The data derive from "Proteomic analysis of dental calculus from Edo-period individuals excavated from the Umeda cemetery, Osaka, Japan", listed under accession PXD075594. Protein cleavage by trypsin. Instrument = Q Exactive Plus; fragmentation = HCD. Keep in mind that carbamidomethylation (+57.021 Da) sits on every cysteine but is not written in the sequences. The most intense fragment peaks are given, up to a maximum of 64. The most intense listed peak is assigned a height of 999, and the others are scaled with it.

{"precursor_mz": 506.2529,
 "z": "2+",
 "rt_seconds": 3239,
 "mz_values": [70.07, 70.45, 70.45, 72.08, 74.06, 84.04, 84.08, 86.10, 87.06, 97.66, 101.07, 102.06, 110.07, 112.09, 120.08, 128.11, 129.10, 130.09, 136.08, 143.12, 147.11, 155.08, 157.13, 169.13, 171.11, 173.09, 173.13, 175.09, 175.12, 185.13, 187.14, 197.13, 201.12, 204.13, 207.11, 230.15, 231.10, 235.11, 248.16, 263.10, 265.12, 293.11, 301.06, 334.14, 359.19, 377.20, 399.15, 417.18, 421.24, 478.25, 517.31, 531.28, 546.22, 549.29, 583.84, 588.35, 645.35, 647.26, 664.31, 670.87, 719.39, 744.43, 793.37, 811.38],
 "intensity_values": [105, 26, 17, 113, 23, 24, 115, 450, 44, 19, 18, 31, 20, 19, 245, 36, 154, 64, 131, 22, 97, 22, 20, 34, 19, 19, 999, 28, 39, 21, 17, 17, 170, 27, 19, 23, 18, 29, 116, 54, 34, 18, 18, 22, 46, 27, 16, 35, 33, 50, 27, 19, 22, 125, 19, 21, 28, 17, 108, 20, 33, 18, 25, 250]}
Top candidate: SIFDATETK
Est. probability: 0.99
Modifications: none
Formula: C44H70N10O17
Calculated monoisotopic mass: 1010.4920 Da
Intensity explained: 74%
Cleavages seen: 7 of 8
Peptide ends: one end was not made by the enzyme
Ions assigned: a2+ = 173.13, imm. L/I = 86.10, y7+ = 811.38, imm. F = 120.08, b2+ = 201.12, y1-H2O+ = 129.10, y5+ = 549.29, y2+ = 248.16, imm. K-NH3 = 84.08, y6+ = 664.31, y1+ = 147.11, y1-NH3+ = 130.09, internal-FD = 263.10, y4+ = 478.25, y3-H2O+ = 359.19, imm. E = 102.06, internal-FD-CO = 235.11, y3+ = 377.20, y7-H2O+ = 793.37, imm. E-H2O = 84.04, y2-H2O+ = 230.15, imm. T = 74.06, internal-AT-H2O = 155.08, internal-FDA = 334.14, y5-H2O+ = 531.28, internal-AT = 173.09, internal-TE = 231.10